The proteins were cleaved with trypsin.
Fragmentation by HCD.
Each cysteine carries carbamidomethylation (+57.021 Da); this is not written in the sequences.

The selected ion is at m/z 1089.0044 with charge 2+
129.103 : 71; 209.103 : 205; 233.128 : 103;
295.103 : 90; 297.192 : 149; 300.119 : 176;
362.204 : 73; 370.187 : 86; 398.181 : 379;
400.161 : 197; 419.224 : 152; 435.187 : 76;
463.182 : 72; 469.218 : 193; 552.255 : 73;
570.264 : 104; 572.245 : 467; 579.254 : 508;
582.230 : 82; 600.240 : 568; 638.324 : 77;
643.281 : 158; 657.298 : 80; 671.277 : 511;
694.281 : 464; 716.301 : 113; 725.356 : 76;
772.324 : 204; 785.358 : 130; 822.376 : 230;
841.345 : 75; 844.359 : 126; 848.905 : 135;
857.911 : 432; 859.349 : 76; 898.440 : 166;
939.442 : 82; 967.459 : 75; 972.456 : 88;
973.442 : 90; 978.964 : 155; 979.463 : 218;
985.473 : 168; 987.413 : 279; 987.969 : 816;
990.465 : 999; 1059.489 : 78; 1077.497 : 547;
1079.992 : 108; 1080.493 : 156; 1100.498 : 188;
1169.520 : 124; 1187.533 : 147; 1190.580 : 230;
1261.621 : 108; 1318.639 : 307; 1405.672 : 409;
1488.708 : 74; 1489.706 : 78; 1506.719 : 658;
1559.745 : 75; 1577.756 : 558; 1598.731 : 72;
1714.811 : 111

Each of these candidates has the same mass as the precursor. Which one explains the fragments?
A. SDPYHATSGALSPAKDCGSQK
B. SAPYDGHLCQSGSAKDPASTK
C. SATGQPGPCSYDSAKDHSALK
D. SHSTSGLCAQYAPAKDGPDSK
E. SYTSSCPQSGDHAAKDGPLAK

Candidate A. Ion matches (b and y): 27 for A, 2 for B, 0 for C, 1 for D and 0 for E.

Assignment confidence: 0.99
Annotated peaks: 362.204 (y3), 419.224 (y4), 579.254 (y5), 694.281 (y6), 822.376 (y7), 990.465 (y9), 1077.497 (y10), 1190.580 (y11), 1261.621 (y12), 1318.639 (y13), 1405.672 (y14), 1506.719 (y15), 1577.756 (y16), 1714.811 (y17), 857.911 (y17^2+), 939.442 (y18^2+), 987.969 (y19^2+), 300.119 (b3), 463.182 (b4), 600.240 (b5), 671.277 (b6), 772.324 (b7), 859.349 (b8), 987.413 (b10), 1100.498 (b11), 1187.533 (b12), 1598.731 (b16), 129.103 (y1-H2O), 972.456 (y9-H2O), 973.442 (y9-NH3), 1059.489 (y10-H2O), 1488.708 (y15-H2O), 1559.745 (y16-H2O), 848.905 (y17-H2O^2+), 978.964 (y19-H2O^2+), 979.463 (y19-NH3^2+), 582.230 (b5-H2O), 841.345 (b8-H2O), 1169.520 (b12-H2O), 435.187 (a4), 572.245 (a5), 643.281 (a6), 1079.992 (prec-H2O^2+), 1080.493 (prec-NH3^2+), 209.103 (internal HA), 297.192 (internal PAK), 398.181 (internal PYH), 469.218 (internal PYHA), 570.264 (internal PYHAT), 657.298 (internal PYHATS), 1489.706 (y15-H2O isotope)